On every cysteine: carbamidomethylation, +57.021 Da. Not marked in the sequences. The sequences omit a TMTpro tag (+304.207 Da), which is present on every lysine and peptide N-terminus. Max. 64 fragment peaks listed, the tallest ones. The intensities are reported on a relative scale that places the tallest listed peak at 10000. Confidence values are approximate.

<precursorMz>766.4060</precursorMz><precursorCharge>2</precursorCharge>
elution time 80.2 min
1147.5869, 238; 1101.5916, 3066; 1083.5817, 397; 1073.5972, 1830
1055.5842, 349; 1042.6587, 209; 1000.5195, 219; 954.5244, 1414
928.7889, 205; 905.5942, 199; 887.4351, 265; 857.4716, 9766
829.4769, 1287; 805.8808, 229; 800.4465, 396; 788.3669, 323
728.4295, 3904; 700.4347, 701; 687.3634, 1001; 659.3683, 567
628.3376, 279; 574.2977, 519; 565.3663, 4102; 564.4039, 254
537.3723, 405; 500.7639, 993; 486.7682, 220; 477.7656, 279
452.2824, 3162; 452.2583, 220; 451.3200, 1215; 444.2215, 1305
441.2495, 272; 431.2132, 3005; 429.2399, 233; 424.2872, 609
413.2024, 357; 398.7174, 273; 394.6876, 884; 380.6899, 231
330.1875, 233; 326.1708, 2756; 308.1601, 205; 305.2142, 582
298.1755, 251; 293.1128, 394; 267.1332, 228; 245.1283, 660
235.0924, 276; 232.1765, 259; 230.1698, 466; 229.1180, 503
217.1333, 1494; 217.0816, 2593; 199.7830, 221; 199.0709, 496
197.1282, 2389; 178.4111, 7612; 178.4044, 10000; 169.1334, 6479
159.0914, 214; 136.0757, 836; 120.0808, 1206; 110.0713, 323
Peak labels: y2+ 235.0924; y4+ 431.2132; b1+ 452.2824; b2+ 565.3663; b3+ 728.4295; b4+ 857.4716; b5+ 954.5244; b6+ 1101.5916; y2-H2O+ 217.0816; y4-H2O+ 413.2024; b6-H2O+ 1083.5817; a1+ 424.2872; a2+ 537.3723; a3+ 700.4347; a4+ 829.4769; a6+ 1073.5972; int(PV-CO) 169.1334; int(PV) 197.1282; int(PF-CO) 217.1333; int(VE) 229.1180; int(PF) 245.1283; int(YE) 293.1128; int(PVE-H2O) 308.1601; int(PVE) 326.1708; int(PFPV) 441.2495; immonium F 120.0808; immonium Y 136.0757; intact tag 305.2142
Possible sequences:
1. FLYEPFPVES (high)
Mods: only the fixed ones | Elemental formula: C69[13C]7H107N11[15N]2O20 | Calculated mass: 1530.7931 Da | Mass error: +2.8 ppm | Precursor neutral mass: 1530.797 Da | Order not fixed by the main ion series: P7-V8, E9-S10

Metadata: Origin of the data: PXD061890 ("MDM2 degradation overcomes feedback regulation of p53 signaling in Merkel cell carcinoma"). This sample is of Homo sapiens origin. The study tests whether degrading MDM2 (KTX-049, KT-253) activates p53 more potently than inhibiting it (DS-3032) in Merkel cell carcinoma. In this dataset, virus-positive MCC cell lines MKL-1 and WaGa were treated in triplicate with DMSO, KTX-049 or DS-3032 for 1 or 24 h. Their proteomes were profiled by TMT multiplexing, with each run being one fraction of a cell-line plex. Proteins were digested with trypsin. Fragmentation: HCD; instrument: Orbitrap Fusion Lumos.